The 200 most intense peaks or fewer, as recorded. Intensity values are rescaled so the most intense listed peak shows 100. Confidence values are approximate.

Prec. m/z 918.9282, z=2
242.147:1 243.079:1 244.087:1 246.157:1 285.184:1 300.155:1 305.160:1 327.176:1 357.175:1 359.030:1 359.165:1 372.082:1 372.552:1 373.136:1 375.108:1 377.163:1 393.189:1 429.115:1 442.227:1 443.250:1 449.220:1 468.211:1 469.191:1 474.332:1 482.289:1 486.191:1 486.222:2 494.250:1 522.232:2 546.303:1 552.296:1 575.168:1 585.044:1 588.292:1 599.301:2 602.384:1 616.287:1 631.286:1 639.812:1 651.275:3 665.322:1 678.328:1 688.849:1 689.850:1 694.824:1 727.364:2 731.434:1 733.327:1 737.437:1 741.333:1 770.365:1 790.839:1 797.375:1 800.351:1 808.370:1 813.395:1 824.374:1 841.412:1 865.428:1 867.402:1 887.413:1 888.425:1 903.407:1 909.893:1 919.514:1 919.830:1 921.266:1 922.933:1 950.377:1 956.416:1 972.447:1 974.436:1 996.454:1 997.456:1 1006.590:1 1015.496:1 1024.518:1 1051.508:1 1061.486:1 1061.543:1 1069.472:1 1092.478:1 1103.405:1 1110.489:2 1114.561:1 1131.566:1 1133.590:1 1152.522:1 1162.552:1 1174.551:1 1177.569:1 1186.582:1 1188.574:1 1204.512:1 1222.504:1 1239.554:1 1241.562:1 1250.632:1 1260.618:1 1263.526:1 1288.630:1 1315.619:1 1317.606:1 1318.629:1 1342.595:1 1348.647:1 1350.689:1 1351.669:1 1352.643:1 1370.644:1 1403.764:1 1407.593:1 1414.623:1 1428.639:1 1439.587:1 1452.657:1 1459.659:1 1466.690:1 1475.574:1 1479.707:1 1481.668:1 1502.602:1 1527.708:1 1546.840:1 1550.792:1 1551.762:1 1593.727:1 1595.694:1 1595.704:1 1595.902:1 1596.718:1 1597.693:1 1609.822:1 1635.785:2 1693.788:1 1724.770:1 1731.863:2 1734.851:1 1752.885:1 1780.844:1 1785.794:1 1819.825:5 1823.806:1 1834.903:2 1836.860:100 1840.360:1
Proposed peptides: {"LQDEIQNMK[hydroxyisobutyryl]EEM[Oxidation]AR": "toss-up, 40%"}
Measured neutral mass: 1835.842 Da
Labelled peaks:
ion	m/z
b2	242.147
y2	246.157
b3	357.175
y3	393.189
b4-H2O	468.211
b4-NH3	469.191
b4	486.222
y4	522.232
b5	599.301
y5	651.275
b6	727.364
b7-NH3	824.374
b8	972.447
y7	996.454
y7 M+1	997.456
y8-H2O	1092.478
y8	1110.489
y9-CH4SO	1174.551
b9	1186.582
b10	1315.619
y12	1595.704
y12 M+1	1596.718

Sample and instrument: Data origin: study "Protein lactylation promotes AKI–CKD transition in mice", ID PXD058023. Source species: Mus musculus. The sample: material: kidney. The enzyme used for digestion was trypsin. Note that the instrument was timsTOF Pro. Processing: isotope clusters collapsed and converted to charge 1; other peaks left as measured.